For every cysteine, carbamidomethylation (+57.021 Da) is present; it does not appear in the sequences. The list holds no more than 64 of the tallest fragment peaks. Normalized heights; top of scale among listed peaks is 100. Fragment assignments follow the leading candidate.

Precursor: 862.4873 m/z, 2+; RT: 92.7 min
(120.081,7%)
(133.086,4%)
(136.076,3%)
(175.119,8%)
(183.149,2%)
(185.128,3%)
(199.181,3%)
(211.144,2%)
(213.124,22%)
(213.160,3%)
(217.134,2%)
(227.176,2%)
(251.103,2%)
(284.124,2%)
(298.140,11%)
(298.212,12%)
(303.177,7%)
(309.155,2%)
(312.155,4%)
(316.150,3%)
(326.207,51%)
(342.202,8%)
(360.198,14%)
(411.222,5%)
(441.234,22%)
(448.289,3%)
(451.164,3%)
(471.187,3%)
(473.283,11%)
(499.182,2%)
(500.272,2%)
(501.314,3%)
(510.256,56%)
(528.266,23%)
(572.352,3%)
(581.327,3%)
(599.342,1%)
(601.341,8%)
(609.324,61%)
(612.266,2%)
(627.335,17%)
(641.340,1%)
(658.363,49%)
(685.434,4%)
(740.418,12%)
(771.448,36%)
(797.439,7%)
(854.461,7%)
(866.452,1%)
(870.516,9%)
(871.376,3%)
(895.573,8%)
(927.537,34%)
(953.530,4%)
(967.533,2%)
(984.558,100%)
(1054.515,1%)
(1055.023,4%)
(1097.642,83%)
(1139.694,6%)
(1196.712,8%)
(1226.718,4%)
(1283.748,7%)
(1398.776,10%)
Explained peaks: y1 175.119; y3 303.177; y4 360.198; y5 473.283; y6 601.341; y7 658.363; y8 771.448; y9 870.516; y10 927.537; y11 984.558; y12 1097.642; y13 1196.712; y14 1283.748; y15 1398.776; b2 213.124; b3 326.207; b4 441.234; b5 528.266; b6 627.335; b7 740.418; b8 797.439; b9 854.461; b10 953.530; y7-17 641.340; y11-17 967.533; b5-18 510.256; b6-18 609.324; a2 185.128; a3 298.212; a5 500.272; a6 599.342; internal LL-28 199.181; internal VL 213.160; internal LL 227.176; internal LDS-18 298.140; internal LDS 316.150; internal LLD 342.202
Candidate: [Acetyl]-GLLDSVLGGVLGQLGGAR
Confidence in the match: 0.99
Chemical formula: C75H130N22O24 | Mass error: -1.6 ppm | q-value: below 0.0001 | Order not fixed by the main ion series: G1-L2, G16-A17

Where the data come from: This one is from Cupriavidus necator H16. Conditions of this sample: strain: H16 (DSM 428); genome: GCA_000009285.2; material: whole cells; setting: chemostat steady state; medium: minimal medium, ammonium limitation (fructose carbon source); dilution rate: 0.25 per hour. Digestion protease: trypsin. Instrument used: Q Exactive HF. Fragmentation used: HCD.